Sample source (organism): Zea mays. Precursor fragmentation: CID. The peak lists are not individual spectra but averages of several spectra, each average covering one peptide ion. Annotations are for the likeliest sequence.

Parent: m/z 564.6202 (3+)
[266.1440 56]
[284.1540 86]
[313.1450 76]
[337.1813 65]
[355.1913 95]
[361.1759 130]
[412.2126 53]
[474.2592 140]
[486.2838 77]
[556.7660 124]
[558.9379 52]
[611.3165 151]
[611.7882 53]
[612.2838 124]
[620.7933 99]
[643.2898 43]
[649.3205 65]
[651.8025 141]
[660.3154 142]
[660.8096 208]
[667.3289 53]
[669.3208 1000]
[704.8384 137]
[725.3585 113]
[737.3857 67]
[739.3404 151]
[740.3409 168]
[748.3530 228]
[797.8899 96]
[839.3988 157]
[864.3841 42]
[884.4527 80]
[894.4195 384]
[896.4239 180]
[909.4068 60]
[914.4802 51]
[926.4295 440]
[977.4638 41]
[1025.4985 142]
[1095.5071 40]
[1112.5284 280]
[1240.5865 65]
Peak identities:
ion	m/z
y(3)	361.1759
y(4)	474.2592
y(5)	611.3165
y(6)	725.3585
y(7)	839.3988
y(8)	926.4295
y(9)	1025.4985
y(10)	1112.5284
y(10)^2	556.7660
y(11)	1240.5865
y(11)^2	620.7933
y(12)^2	669.3208
y(13)^2	704.8384
y(14)^2	748.3530
y(15)^2	797.8899
b(3)	284.1540
b(4)	355.1913
b(7)	667.3289
y(8)-NH3	909.4068
y(10)-NH3	1095.5071
y(11)-H2O^2	611.7882
y(11)-NH3^2	612.2838
y(12)-H2O^2	660.3154
y(12)-NH3^2	660.8096
y(14)-H2O^2	739.3404
b(3)-H2O	266.1440
b(4)-H2O	337.1813
b(7)-H2O	649.3205
precursor-NH3^3	558.9379
internal PQS	313.1450
internal PQSV	412.2126
Hits:
#1 PVSAPQSVSNNHLGER (prob. 99%)
Mods: none; Chemical formula: C70H114N24O25; Cleavages seen: 13 of 15